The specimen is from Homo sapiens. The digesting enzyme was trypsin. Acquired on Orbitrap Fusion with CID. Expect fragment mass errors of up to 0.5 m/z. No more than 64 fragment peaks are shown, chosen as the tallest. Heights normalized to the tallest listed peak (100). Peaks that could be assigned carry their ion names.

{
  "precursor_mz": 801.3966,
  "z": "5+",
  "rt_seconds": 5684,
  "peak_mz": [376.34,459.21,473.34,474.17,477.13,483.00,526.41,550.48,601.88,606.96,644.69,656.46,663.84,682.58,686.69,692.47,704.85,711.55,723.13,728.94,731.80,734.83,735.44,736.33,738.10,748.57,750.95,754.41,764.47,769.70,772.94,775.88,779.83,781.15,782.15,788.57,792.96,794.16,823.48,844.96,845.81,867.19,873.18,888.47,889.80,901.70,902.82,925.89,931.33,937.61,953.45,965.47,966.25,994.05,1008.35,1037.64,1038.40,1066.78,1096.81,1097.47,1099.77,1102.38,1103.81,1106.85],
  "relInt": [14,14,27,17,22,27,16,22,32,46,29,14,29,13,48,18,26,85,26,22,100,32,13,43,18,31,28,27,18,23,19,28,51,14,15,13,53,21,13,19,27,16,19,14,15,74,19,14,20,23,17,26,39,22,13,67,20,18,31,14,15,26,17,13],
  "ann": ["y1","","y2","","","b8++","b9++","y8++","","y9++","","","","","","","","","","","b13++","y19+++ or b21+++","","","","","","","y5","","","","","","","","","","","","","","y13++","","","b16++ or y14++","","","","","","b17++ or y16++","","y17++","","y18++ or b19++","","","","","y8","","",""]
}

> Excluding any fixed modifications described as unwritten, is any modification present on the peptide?
Yes. Modification(s): a TMT 6/10/11-plex tag on the N-terminus, carbamidomethylation on C25 and a TMT 6/10/11-plex tag on K35.

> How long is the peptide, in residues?
Length: 35 residues.

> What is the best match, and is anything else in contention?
{"(tmt)-LGHAGGNQSDASHLLNQSGGAGEDC(cam)QIFSTPGHPK(tmt)": "99%"}